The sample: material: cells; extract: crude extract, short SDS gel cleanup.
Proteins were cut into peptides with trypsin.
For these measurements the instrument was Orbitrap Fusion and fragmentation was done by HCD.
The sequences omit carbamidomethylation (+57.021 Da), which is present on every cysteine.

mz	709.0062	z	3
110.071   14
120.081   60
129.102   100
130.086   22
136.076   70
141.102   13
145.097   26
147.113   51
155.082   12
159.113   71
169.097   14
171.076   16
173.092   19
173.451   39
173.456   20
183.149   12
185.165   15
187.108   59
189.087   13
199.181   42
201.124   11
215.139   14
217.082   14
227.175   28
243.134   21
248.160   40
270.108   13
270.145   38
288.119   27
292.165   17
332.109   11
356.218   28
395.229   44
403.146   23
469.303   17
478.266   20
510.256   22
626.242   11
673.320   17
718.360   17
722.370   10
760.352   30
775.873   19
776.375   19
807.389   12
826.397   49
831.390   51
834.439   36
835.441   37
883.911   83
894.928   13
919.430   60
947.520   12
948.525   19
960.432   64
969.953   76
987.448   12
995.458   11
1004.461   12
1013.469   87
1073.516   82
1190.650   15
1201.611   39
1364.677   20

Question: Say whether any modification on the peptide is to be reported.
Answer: None to report.

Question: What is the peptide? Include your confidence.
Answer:
  VSTADTDAYKIEASYDFTK (confidence 99%)

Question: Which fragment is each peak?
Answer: y1-H2O (129.102), y18++ (1013.469), y15++ (883.911), y9 (1073.516), y17++ (969.953), a2 (159.113), immonium Y (136.076), y8 (960.432), immonium F (120.081), y16++ (919.430), b2 (187.108), y1 (147.113), y7 (831.390), y14++ (826.397), y3 (395.229), y2 (248.160), y10 (1201.611), b3-H2O (270.145), y6 (760.352), int. TAD (288.119), int. TA-CO (145.097), int. ADTD (403.146), y1-NH3 (130.086), y4 (510.256), int. IE (243.134), y11 (1364.677), y13++ M+1 (776.375), int. TA (173.092), y13++ (775.873), y12++ (718.360), y5 (673.320), int. YK (292.165), int. ST-H2O (171.076), int. DT (217.082), int. IE-CO (215.139), b2-H2O (169.097), int. TAD-H2O (270.108), int. ST (189.087), int. TA-H2O (155.082), y18-H2O++ (1004.461), int. DTD (332.109)

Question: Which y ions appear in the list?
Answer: y1, y2, y3, y4, y5, y6, y7, y8, y9, y10, y11, y12, y13, y14, y15, y16, y17 and y18.

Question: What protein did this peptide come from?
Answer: Outer membrane porin (SMUL_0627, A0AA86ALN7, Sulfurospirillum multivorans), residues 341 to 359.

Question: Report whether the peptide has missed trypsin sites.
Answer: 1 found, after K10.

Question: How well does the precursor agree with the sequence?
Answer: Expected m/z 709.0039; deviation +3.2 ppm.